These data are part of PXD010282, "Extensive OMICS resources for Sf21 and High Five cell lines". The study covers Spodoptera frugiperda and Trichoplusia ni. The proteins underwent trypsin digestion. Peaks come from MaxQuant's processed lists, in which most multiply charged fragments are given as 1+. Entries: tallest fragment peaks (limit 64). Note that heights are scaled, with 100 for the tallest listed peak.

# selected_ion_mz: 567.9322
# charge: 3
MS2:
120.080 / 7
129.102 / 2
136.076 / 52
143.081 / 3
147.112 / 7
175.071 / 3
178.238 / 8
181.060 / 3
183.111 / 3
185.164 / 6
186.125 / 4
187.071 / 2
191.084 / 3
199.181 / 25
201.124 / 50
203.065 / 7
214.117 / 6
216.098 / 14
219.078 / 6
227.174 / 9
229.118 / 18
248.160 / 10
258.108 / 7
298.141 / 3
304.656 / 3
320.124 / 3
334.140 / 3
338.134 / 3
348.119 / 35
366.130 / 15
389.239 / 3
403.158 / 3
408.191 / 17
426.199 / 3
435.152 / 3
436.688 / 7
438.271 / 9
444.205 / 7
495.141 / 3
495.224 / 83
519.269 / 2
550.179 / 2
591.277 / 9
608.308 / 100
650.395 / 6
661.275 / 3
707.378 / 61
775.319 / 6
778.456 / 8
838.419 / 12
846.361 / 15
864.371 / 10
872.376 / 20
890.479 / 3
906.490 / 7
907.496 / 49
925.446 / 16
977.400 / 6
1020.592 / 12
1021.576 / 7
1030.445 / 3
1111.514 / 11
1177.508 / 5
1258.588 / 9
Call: DLSQFGESMVISC[Carbamidomethyl]TK
Reliability: 99%
Other contenders: none close
PTMs: carbamidomethylation on C13
Elemental formula: C71H116N18O26S2
Monoisotopic mass: 1700.7750 Da
Share of listed intensity explained: 58%
Cleavages seen: 11 of 14
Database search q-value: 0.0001
Order taken from the database: D1-L2, S3-Q4, G6-E7
Identified fragments: immonium F = 120.08, y1-H2O = 129.10, y1 = 147.11, int. GE = 187.07, int. SM-CO = 191.08, a2 = 201.12, int. SQ = 216.10, int. SM = 219.08, b2 = 229.12, y2 = 248.16, b3-H2O = 298.14, y5++ = 304.66, int. FGE = 334.14, y3 = 408.19, b4-H2O = 426.20, b4 = 444.21, y4 = 495.22, b5 = 591.28, y5 = 608.31, y6 = 707.38, y7 = 838.42, b8-H2O = 846.36, b8 = 864.37, y8 = 925.45, b9-H2O = 977.40, y10 = 1111.51, y11 = 1258.59